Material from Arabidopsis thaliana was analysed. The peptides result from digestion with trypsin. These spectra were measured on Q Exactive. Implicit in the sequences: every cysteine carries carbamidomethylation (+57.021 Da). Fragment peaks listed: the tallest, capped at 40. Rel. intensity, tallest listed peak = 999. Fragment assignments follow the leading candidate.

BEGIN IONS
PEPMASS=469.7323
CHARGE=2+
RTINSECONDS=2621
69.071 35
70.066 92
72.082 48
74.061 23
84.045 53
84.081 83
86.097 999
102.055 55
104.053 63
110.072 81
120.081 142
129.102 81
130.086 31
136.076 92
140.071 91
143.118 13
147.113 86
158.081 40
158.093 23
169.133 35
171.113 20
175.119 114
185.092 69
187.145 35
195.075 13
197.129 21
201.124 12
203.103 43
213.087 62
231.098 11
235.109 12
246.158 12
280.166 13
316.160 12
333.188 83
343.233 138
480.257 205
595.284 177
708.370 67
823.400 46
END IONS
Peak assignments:
74.061	imm. T
84.045	imm. E-H2O
86.097	imm. L/I
102.055	a1
120.081	imm. F
158.093	y1-NH3
175.119	y1
203.103	a2
213.087	b2-H2O
231.098	b2
235.109	int. FS
246.158	y2
316.160	y3-NH3
333.188	y3
480.257	y4
595.284	y5
708.370	y6
Ranked matches:
* ETLDFSAR 0.90
* ETIDFSAR 0.10
The I/L forms fit the peaks equally well.
PTMs: none
Molecular formula: C40H63N11O15
Calculated mass: 937.4505 Da
Precursor error: -0.5 ppm
Share of listed intensity explained: 63%
Measured neutral mass: 937.450 Da
Order taken from the database: E1-T2